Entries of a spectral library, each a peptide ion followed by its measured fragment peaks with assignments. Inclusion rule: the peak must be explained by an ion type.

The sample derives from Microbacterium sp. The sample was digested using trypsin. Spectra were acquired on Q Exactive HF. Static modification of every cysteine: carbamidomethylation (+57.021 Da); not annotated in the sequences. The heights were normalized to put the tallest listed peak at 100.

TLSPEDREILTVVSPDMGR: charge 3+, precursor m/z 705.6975
173.1293 4 [int LS-CO]
175.1191 10 [y1]
187.1442 100 [a2]
199.1441 3 [int VV]
201.1233 9 [int LS]
215.1384 35 [b2]
302.1714 3 [b3]
363.1799 32 [y3]
478.2069 4 [y4]
575.2593 22 [y5]
662.2912 39 [y6]
761.3617 36 [y7]
799.3993 3 [b7]
860.4251 5 [y8]
961.4726 13 [y9]
1023.5134 5 [b9-H2O]
1041.5317 3 [b9]
1074.5690 3 [y10]
1238.6458 3 [b11-NH3]
Chance of being right: 0.99

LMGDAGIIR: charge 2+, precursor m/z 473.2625
86.0969 100 [L/I immonium]
104.0536 9 [M immonium]
175.1188 30 [y1]
217.1371 78 [a2]
245.1322 8 [b2]
529.3467 58 [y5]
701.3940 77 [y7]
832.4333 19 [y8]
Chance of being right: 0.99

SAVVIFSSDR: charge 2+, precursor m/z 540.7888
86.0971 17 [L/I immonium]
112.0877 1 [R-NH3 immonium]
120.0812 4 [F immonium]
131.0817 33 [a2]
158.0928 2 [y1-NH3]
159.0767 58 [b2]
171.1133 2 [int AV]
171.1495 22 [int VV-CO]
175.1193 38 [y1]
185.1654 11 [int VI-CO]
199.1445 18 [int VV]
213.1600 6 [int VI]
233.1655 4 [int IF-CO]
240.1340 1 [b3-H2O]
258.1452 100 [b3]
261.1605 3 [int IF]
273.1206 1 [y2-NH3]
290.1469 1 [y2]
329.2180 8 [a4]
339.2023 1 [b4-H2O]
357.2140 27 [b4]
360.1535 1 [y3-NH3]
377.1792 5 [y3]
447.1850 4 [y4-NH3]
464.2118 24 [y4]
470.2974 1 [b5]
593.2726 2 [y5-H2O]
594.2543 4 [y5-NH3]
611.2794 77 [y5]
706.3480 1 [y6-H2O]
707.3313 1 [y6-NH3]
724.3635 89 [y6]
823.4322 63 [y7]
922.5016 13 [y8]
Chance of being right: 0.99